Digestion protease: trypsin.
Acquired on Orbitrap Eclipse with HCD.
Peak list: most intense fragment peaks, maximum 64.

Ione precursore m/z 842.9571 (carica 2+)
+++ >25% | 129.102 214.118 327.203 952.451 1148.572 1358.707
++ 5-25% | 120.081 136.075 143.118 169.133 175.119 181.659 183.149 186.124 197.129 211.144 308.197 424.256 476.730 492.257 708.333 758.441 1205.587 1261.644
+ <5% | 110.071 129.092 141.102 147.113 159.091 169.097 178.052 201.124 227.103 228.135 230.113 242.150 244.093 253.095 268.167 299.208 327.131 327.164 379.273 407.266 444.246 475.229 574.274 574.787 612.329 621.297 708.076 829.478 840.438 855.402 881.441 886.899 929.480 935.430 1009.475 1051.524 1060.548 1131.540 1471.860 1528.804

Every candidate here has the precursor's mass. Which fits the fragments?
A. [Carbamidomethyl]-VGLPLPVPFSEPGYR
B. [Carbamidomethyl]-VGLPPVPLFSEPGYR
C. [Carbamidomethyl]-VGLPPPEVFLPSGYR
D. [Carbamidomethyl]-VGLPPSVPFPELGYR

A, which is [Carbamidomethyl]-VGLPLPVPFSEPGYR. Matching b and y ions: 16 for A, 11 for B, 7 for C and 8 for D.

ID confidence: fairly confident
Matched peaks: 120.081 (imm. F), 129.102 (a1), 136.075 (imm. Y), 169.133 (internal PV-CO), 175.119 (y1), 183.149 (internal LP-CO), 186.124 (a2), 197.129 (internal PV), 211.144 (internal LP), 214.118 (b2), 227.103 (internal EP), 268.167 (internal GLP), 299.208 (a3), 308.197 (internal PLP), 327.203 (b3), 407.266 (internal PLPV), 424.256 (b4), 475.229 (y4-NH3), 476.730 (y8^2), 492.257 (y4), 574.787 (y10^2), 621.297 (y5), 708.333 (y6), 855.402 (y7), 935.430 (y8-NH3), 952.451 (y8), 1051.524 (y9), 1131.540 (y10-NH3), 1148.572 (y10), 1261.644 (y11), 1358.707 (y12), 1528.804 (y14)